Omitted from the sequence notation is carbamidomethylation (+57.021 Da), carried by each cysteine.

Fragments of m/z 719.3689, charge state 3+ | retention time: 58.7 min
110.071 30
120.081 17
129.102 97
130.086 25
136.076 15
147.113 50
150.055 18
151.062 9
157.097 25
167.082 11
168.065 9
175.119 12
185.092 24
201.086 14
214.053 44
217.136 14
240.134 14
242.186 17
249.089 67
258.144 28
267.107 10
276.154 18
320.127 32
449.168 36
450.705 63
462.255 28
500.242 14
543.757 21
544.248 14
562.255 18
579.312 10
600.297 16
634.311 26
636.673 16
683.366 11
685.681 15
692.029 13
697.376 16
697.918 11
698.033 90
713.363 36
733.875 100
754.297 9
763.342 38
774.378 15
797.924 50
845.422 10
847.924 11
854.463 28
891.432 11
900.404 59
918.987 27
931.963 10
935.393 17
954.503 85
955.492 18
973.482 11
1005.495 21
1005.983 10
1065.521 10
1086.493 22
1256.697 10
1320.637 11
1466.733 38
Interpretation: TM[Oxidation]AELKPGLLSVHEGDSVEK (confidence 99%)
Mods: oxidation on M2
Explained intensity: 78%
Bond coverage: 15 of 19
Protein match: ATP synthase F1 complex delta/epsilon subunit N-terminal domain-containing protein (Mp_7g19560, A0AAF6C1H2)
Order taken from the database: P7-L9, E14-D16
Identified fragments:
  147.11 y1
  276.15 y2
  462.26 y4
  763.34 y7
  900.40 y8
  450.71 y8 2+
  500.24 y9 2+
  1086.49 y10
  543.76 y10 2+
  600.30 y11 2+
  1466.73 y14
  733.88 y14 2+
  797.92 y15 2+
  854.46 y16 2+
  918.99 y17 2+
  954.50 y18 2+
  636.67 y18 3+
  685.68 y19 3+
  249.09 b2
  320.13 b3
  449.17 b4
  562.26 b5
  579.31 b11 2+
  1256.70 b12
  697.38 b13 2+
  847.92 b16 2+
  891.43 b17 2+
  1005.50 b19 2+
  129.10 y1-H2O
  130.09 y1-NH3
  258.14 y2-H2O
  185.09 b2-CH4SO
  544.25 b5-H2O
  931.96 b18-H2O 2+
  698.03 parent-CH4SO 3+
  713.36 parent-H2O 3+
  201.09 internal AE
  242.19 internal LK
  267.11 internal HE
  110.07 imm(H)

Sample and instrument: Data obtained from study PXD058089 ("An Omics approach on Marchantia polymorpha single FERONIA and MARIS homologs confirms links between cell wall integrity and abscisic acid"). Sample from Marchantia polymorpha. The sample: run type: fraction series; material: thallus with rhizoids; pooled conditions: Tak-1, Tak-2, Mpfer-1, Mpmri-1; extract: strong cation exchange fractionation; fraction: SCX fraction 7. Peptides were produced with trypsin as the protease. Instrument: Q Exactive Plus; fragmentation: HCD.